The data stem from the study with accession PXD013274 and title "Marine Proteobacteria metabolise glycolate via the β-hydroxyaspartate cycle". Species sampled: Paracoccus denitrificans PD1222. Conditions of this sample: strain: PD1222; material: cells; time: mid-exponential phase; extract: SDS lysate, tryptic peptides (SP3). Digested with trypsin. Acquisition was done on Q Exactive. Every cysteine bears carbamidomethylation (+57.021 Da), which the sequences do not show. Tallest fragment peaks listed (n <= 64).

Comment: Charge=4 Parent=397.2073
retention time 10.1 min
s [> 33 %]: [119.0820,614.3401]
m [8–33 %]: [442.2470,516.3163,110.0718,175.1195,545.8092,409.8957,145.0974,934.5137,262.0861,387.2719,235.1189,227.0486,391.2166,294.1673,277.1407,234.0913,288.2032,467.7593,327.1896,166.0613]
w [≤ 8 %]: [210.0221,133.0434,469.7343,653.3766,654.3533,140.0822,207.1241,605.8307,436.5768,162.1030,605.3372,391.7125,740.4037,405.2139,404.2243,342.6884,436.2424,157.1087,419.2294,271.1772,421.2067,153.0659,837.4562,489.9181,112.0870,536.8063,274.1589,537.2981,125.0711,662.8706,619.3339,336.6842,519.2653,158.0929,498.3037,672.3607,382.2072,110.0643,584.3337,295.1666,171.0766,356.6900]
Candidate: TCPHRPPSHEVLR, confident
Molecular formula: C67H108N24O19S | Explained intensity: 63% | Species: Paracoccus denitrificans | Measured neutral mass: 1584.800 Da
Labelled peaks: {"614.3401": "y10^2", "442.2470": "y11^3", "516.3163": "y4", "110.0718": "H immonium", "175.1195": "y1", "545.8092": "y9^2", "409.8957": "y10^3", "934.5137": "y8", "262.0861": "b2", "387.2719": "y3", "235.1189": "int. PH", "294.1673": "int. HR", "234.0913": "a2", "288.2032": "y2", "467.7593": "y8^2", "327.1896": "y5^2", "133.0434": "C(cam) immonium", "653.3766": "y5", "654.3533": "y11-NH3^2", "207.1241": "int. PH-CO", "605.8307": "y10-NH3^2", "605.3372": "y10-H2O^2", "740.4037": "y6", "157.1087": "y1-H2O", "419.2294": "y7^2", "271.1772": "y2-NH3", "837.4562": "y7", "112.0870": "R-NH3 immonium", "536.8063": "y9-H2O^2", "537.2981": "y9-NH3^2", "662.8706": "y11^2", "158.0929": "y1-NH3", "498.3037": "y4-H2O", "672.3607": "int. PHRPPS"}